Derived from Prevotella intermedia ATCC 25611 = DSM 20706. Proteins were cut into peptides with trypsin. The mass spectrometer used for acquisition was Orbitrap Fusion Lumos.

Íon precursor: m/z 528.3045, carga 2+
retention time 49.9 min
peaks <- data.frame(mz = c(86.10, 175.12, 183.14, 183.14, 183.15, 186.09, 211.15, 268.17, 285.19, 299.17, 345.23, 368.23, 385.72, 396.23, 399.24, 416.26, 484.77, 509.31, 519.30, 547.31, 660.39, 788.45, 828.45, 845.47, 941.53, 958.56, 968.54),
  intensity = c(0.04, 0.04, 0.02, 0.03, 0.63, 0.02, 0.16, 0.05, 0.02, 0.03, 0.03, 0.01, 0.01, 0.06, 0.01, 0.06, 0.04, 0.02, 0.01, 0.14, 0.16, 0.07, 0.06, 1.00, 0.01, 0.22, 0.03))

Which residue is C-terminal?
Arginine (R)

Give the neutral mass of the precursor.
The value is 1054.594 Da, the product of (m/z − 1.00728) and 2.

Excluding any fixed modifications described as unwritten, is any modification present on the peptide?
The answer is no.

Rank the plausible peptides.
PIGQLMAGLR (prob. 99%)

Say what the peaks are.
{"y8": 845.47, "a2": 183.15, "y9": 958.56, "y6": 660.39, "b2": 211.15, "y5": 547.31, "y7": 788.45, "b4": 396.23, "y8-NH3": 828.45, "y4": 416.26, "b3": 268.17, "y1": 175.12, "imm(L/I)": 86.10, "y3": 345.23, "int. IGQ": 299.17, "b5": 509.31, "int. GQ": 186.09, "a4": 368.23, "y9-NH3": 941.53, "parent-H2O++": 519.30, "y4-NH3": 399.24}

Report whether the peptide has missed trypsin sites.
There are none.

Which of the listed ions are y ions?
y1, y3, y4, y5, y6, y7, y8 and y9.

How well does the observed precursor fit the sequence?
-1.2 ppm, based on a calculated m/z of 528.3051.